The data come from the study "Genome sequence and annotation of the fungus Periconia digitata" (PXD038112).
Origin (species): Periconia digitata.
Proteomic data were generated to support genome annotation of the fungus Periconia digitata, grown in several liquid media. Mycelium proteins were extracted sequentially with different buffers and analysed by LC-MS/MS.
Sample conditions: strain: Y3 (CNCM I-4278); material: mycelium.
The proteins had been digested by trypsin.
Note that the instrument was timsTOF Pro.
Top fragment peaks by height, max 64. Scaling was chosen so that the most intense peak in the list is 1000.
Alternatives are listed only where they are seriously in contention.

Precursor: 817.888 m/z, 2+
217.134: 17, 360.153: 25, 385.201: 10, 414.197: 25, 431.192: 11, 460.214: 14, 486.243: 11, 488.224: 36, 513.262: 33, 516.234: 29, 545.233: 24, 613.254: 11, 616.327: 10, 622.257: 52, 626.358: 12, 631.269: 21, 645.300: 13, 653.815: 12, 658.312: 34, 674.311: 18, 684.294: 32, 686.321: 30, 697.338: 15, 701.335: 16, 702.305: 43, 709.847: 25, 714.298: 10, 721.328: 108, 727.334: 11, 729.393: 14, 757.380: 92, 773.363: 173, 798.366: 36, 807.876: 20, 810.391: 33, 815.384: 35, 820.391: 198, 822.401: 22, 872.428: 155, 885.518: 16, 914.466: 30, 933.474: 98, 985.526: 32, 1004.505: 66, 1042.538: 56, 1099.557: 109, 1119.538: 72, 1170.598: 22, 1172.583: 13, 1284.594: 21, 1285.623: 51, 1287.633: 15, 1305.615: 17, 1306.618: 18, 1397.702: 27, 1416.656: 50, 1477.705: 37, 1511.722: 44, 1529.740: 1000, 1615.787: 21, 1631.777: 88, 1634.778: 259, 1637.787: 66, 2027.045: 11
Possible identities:
1. SELWDAIVVC(+57.02)GNGSK (99%)
Modified residues: carbamidomethylation on C10 | Theoretical neutral mass: 1633.7770 Da | Share of listed intensity explained: 58% | Bonds covered: 8 of 14 | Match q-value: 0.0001 | Taxon: Periconia digitata | Observed mass: 1633.761 Da
Fragment annotation:
* 516.234 = b4
* 613.254 = b5-H2O
* 622.257 = y6
* 631.269 = b5
* 674.311 = a6
* 684.294 = b6-H2O
* 701.335 = y13-NH3^2+
* 702.305 = b6
* 709.847 = y13^2+
* 721.328 = y7
* 815.384 = b7
* 820.391 = y8
* 914.466 = b8
* 933.474 = y9
* 1004.505 = y10
* 1119.538 = y11
* 1305.615 = y12
* 1306.618 = y12 M+1
* 1529.740 = y14-H2O
* 1634.778 = precursor